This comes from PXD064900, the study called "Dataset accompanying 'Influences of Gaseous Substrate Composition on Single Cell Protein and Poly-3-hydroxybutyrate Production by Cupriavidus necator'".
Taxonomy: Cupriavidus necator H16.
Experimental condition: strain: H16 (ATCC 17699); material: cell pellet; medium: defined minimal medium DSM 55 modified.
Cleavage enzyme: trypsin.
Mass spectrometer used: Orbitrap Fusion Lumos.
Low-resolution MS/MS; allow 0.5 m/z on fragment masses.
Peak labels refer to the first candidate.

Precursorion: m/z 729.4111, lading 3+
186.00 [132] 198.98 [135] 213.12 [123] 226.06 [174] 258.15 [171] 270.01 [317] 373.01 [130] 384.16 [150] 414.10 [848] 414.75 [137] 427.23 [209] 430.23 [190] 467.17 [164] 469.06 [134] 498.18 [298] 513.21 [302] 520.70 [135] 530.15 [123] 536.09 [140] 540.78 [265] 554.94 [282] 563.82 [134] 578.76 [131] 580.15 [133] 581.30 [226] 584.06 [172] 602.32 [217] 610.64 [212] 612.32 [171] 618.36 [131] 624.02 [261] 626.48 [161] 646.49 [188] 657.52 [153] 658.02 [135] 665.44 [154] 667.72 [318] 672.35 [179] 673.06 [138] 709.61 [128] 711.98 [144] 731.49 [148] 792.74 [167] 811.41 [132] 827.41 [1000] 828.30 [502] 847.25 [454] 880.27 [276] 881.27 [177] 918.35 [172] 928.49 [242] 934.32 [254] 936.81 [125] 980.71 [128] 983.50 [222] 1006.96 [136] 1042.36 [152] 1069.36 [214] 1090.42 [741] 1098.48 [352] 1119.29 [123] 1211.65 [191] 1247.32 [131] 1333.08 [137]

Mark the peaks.
- 186.00: b(2)+
- 414.10: y(8)++ or y(4)-NH3+
- 427.23: b(4)+
- 498.18: b(5)+
- 513.21: y(5)-NH3+
- 530.15: y(5)+
- 540.78: y(11)-H2O++
- 563.82: y(16)+++
- 602.32: b(11)++
- 612.32: y(6)-NH3+
- 667.72: y(19)+++
- 827.41: y(8)+
- 828.30: y(8)+ 13C
- 847.25: b(8)+
- 880.27: y(17)++
- 936.81: y(18)++
- 983.50: y(10)+
- 1098.48: y(11)+
- 1211.65: y(12)+

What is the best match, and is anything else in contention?
ANKIADAYKIDGVPTVVVQGK, very strong

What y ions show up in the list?
y5, y8, y10, y11, y12, y16, y17, y18 and y19.

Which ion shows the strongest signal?
The annotation at m/z 827.41 is y(8)+, which stands for the last 8 residues (PTVVVQGK), charge 1+.